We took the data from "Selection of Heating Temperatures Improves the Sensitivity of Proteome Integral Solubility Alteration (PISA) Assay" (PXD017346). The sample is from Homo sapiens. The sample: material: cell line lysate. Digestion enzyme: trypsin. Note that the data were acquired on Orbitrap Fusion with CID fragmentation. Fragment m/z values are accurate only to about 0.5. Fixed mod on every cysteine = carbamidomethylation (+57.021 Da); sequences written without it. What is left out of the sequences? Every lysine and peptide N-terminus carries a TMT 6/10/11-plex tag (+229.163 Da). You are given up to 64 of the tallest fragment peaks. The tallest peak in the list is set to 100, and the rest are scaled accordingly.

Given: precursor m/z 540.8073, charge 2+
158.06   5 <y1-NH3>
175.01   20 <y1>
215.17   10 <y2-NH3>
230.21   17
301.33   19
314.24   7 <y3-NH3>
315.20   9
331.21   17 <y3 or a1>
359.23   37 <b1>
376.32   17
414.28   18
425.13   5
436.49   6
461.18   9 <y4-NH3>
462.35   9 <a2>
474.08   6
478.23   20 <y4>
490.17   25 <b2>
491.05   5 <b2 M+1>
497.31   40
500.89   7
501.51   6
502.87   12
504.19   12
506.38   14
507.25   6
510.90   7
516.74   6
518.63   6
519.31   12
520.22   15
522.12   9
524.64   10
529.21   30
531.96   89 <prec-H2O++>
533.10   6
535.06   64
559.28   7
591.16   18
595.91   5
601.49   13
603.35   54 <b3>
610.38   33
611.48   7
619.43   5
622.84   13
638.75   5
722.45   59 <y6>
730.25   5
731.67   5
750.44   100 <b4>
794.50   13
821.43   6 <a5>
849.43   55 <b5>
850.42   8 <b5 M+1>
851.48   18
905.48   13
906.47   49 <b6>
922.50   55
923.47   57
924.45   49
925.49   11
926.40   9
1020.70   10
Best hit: EMIFVGR
Chance of being right: 99%
Molecular formula: C46[13C]4H82N11[15N]O12S
Calculated mass: 1079.6000 Da
Precursor mass error: +0.0 ppm
Intensity explained: 45%
Measured neutral mass: 1079.600 Da